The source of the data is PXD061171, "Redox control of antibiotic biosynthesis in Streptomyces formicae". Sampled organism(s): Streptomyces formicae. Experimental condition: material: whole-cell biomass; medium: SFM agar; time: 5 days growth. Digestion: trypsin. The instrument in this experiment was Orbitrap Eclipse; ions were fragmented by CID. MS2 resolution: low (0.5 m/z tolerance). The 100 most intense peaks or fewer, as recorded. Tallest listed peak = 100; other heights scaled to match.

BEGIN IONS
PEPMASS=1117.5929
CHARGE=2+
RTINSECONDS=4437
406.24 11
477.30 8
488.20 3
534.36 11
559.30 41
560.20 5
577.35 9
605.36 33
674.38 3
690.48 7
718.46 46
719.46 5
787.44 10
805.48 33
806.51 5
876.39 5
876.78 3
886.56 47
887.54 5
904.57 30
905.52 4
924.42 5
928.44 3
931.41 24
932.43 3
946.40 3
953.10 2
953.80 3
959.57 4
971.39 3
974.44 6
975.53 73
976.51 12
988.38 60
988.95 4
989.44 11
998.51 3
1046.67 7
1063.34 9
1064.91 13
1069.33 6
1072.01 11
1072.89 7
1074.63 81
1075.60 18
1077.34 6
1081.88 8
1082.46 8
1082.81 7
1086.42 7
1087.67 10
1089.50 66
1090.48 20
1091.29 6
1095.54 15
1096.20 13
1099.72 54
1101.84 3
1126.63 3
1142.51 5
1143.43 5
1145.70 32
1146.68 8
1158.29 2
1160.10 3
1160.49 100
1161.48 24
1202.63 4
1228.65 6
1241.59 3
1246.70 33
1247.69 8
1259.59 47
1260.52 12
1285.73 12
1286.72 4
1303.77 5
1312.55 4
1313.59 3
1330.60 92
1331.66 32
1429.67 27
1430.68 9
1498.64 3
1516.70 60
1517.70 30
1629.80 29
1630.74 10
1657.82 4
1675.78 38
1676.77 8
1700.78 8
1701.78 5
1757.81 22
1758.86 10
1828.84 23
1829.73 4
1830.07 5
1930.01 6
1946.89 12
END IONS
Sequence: (+304.21)-TAGALSVAVATGPC(+57.02)DAAELR [0.99]
Modified residues: a TMTpro tag on the N-terminus and carbamidomethylation on C14
Molecular formula: C88[13C]7H161N25[15N]2O32S
Monoisotopic mass: 2233.1697 Da
Cleavages seen: 16 of 19
Precursor neutral mass: 2233.171 Da
Ions assigned: 488.20 is y4; 559.30 is y5; 674.38 is y6; 931.41 is y8; 988.38 is y9; 1089.50 is y10; 1160.49 is y11; 1259.59 is y12; 1330.60 is y13; 1429.67 is y14; 1516.70 is y15; 1629.80 is y16; 1700.78 is y17; 1757.81 is y18; 1828.84 is y19; 406.24 is b1; 477.30 is b2; 534.36 is b3; 605.36 is b4; 718.46 is b5; 805.48 is b6; 904.57 is b7; 975.53 is b8; 1074.63 is b9; 1145.70 is b10; 1246.70 is b11; 1303.77 is b12; 1675.78 is b15; 1946.89 is b18; 971.39 is y9-NH3; 1142.51 is y11-H2O; 1241.59 is y12-H2O; 1312.55 is y13-H2O; 1498.64 is y15-H2O; 787.44 is b6-H2O; 886.56 is b7-H2O; 1228.65 is b11-H2O; 1285.73 is b12-H2O; 1657.82 is b15-H2O; 577.35 is a4; 690.48 is a5; 1046.67 is a9; 560.20 is y5 isotope; 719.46 is b5 isotope; 806.51 is b6 isotope; 905.52 is b7 isotope; 932.43 is y8 isotope; 976.51 is b8 isotope; 1075.60 is b9 isotope; 1090.48 is y10 isotope; 1146.68 is b10 isotope; 1161.48 is y11 isotope; 1247.69 is b11 isotope; 1260.52 is y12 isotope; 1331.66 is y13 isotope; 1430.68 is y14 isotope; 1517.70 is y15 isotope; 1630.74 is y16 isotope; 1676.77 is b15 isotope; 1701.78 is y17 isotope; 1758.86 is y18 isotope; 1829.73 is y19 isotope